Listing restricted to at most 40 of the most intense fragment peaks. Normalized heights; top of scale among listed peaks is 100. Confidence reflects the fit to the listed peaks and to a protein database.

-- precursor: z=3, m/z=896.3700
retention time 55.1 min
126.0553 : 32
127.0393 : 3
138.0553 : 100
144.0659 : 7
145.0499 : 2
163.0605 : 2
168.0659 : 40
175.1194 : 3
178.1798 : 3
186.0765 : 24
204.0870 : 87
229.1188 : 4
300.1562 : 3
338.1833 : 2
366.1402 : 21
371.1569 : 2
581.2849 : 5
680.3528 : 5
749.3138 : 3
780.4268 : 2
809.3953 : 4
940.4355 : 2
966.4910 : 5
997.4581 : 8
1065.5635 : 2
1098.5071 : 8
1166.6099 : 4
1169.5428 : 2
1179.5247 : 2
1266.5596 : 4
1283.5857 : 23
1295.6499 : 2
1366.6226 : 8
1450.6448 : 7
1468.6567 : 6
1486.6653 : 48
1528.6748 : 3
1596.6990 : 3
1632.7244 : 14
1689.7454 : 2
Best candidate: N[Glycan:HexNAc3Hex4Fuc1]ATGMEVGWYR
Match probability: 90%
Modifications: an N-glycan of composition HexNAc3Hex4Fuc1 on N1
Elemental formula: C110H171N19O56S
Monoisotopic mass: 2686.0838 Da
Share of listed intensity explained: 81%
Bond coverage: 9 of 10
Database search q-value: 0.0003
Observed mass: 2686.088 Da
Residues whose order the peaks leave open: G8-W9
Matched peaks:
126.0553 : 32 <?>
127.0393 : 3 <?>
138.0553 : 100 <HexNAc fragment oxonium>
144.0659 : 7 <HexNAc fragment oxonium>
145.0499 : 2 <?>
163.0605 : 2 <?>
168.0659 : 40 <HexNAc-2H2O oxonium>
175.1194 : 3 <y1>
178.1798 : 3 <?>
186.0765 : 24 <HexNAc-H2O oxonium>
204.0870 : 87 <HexNAc oxonium>
229.1188 : 4 <internal EV>
300.1562 : 3 <?>
338.1833 : 2 <y2>
366.1402 : 21 <HexHexNAc oxonium>
371.1569 : 2 <?>
581.2849 : 5 <y4>
680.3528 : 5 <y5>
749.3138 : 3 <?>
780.4268 : 2 <?>
809.3953 : 4 <y6>
940.4355 : 2 <y7>
966.4910 : 5 <?>
997.4581 : 8 <y8>
1065.5635 : 2 <?>
1098.5071 : 8 <y9>
1166.6099 : 4 <?>
1169.5428 : 2 <y10>
1179.5247 : 2 <?>
1266.5596 : 4 <?>
1283.5857 : 23 <Y0>
1295.6499 : 2 <?>
1366.6226 : 8 <?>
1450.6448 : 7 <?>
1468.6567 : 6 <?>
1486.6653 : 48 <Y1>
1528.6748 : 3 <?>
1596.6990 : 3 <?>
1632.7244 : 14 <Y1+Fuc>
1689.7454 : 2 <Y2>

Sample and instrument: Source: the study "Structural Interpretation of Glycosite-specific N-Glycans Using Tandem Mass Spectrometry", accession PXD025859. The study develops StrucGP, an algorithm for interpreting site-specific N-glycan structures on intact glycopeptides from tandem mass spectra. Intact glycopeptides from mouse brain, Drosophila cells and a mixture of four standard glycoproteins were analysed, using different combinations of desalting and enrichment columns and exoglycosidase digestions (sialidase, fucosidase, hexosaminidase, galactosidase) to validate the structure assignments. The sample: organism: Mus musculus; material: brain; treatment: hexosaminidase. Peptides were generated by digestion with trypsin. Instrument used: Orbitrap Fusion Lumos. Fragmentation used: HCD.